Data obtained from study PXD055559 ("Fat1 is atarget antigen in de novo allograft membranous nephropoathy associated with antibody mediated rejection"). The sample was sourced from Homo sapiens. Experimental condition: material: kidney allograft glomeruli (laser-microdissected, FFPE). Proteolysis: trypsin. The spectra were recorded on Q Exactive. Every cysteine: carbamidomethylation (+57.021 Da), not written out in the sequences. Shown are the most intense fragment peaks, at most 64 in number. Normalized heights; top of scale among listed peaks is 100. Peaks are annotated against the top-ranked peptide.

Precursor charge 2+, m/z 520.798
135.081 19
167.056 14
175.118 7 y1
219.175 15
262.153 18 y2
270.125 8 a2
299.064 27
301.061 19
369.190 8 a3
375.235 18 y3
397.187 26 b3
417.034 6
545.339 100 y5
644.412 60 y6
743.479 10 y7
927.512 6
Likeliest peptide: [-17.0265]-QWVVGLLSR
Reliability: 99%
Modified residues: cyclisation to pyroglutamate on the N-terminus
Chemical formula: C49H77N13O12
Protein match: N-acetyltransferase 8 (NAT8, Q9UHE5)
Protein's organism: Homo sapiens
Order not shown by the fragments: Q1-W2, G5-L6